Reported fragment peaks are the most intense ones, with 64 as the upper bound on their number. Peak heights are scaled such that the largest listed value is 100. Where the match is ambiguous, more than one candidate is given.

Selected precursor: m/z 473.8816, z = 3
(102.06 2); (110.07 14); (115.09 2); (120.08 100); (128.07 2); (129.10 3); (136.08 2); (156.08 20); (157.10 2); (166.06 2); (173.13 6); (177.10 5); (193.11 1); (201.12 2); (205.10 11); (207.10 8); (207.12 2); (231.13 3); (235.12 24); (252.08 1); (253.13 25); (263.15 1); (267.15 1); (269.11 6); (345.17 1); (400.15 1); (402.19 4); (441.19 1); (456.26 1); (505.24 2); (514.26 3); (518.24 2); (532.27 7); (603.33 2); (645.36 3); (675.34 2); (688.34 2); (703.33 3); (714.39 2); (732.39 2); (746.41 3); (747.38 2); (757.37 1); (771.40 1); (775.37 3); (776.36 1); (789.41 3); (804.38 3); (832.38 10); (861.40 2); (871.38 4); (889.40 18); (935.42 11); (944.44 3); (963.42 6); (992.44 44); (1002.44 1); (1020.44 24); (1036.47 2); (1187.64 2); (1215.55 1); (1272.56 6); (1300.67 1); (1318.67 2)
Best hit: FGGMRPGFEGMPH
Conf.: very strong
Mods: none; Chemical formula: C63H90N18O16S2; Monoisotopic mass: 1418.6224 Da; Explained intensity: 52%; Cleavages seen: 8 of 12; Protein: Ameloblastin (AMBN, Q9NP70); Residues: 282-294; Measured neutral mass: 1418.623 Da; Order not shown by the fragments: G3-R5, P6-G7, F8-E9
Assigned peaks: imm E = 102.06 | imm H = 110.07 | imm F = 120.08 | y1 = 156.08 | a2 = 177.10 | b2 = 205.10 | y2-H2O = 235.12 | y2 = 253.13 | internal GMR = 345.17 | internal GGMR = 402.19 | y4 = 441.19 | y9-H2O²⁺ = 505.24 | a7 = 675.34 | b7 = 703.33 | y8 = 871.38 | b10 = 1036.47 | y11 = 1215.55 | y12 = 1272.56

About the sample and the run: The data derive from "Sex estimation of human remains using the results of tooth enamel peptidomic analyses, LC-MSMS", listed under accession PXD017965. Biological source: Homo sapiens. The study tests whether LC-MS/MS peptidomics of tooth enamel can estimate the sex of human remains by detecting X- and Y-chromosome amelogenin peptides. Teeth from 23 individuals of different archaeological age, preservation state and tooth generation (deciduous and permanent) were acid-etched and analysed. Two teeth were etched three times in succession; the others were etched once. Sample conditions: material: tooth enamel (archaeological remains). No enzymatic digestion preceded the measurement of these peptides. Instrument | Q Exactive.